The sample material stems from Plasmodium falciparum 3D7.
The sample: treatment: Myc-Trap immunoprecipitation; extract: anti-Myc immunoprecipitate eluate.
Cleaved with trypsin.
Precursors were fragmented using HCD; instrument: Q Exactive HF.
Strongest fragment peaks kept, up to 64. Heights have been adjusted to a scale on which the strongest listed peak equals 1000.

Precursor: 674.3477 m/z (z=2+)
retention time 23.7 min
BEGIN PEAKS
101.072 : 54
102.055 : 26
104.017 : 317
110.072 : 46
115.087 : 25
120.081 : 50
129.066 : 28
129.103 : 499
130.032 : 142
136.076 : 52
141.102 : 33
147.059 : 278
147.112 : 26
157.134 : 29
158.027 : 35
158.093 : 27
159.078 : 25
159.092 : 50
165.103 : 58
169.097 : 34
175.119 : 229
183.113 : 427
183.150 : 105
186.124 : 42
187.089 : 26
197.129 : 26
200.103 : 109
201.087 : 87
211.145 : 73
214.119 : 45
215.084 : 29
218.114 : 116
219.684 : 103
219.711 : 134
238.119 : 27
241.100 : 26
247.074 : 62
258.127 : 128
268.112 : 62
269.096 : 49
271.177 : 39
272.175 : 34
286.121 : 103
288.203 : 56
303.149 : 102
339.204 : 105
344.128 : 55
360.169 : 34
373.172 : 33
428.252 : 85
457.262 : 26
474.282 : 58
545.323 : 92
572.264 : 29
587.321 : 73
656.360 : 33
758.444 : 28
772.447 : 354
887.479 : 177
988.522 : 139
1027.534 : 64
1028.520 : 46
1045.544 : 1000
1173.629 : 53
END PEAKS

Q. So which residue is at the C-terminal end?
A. Arginine [R].

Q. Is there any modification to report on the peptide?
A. Yes, this peptide carries propionamide on C1.

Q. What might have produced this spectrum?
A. {"C[+71.0371]KGTDVQAWIR": "90%"}

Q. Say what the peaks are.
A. 101.072 is imm Q, 147.059 is a1, 158.093 is y1-NH3, 159.078 is internal GT, 159.092 is imm W, 175.119 is y1, 186.124 is internal KG, 200.103 is internal QA, 271.177 is y2-NH3, 286.121 is b2-NH3, 288.203 is y2, 303.149 is b2, 360.169 is b3, 373.172 is internal GTDV, 457.262 is y3-NH3, 474.282 is y3, 545.323 is y4, 587.321 is y10++, 656.360 is y5-NH3, 772.447 is y6, 887.479 is y7, 988.522 is y8, 1027.534 is y9-H2O, 1028.520 is y9-NH3, 1045.544 is y9, 1173.629 is y10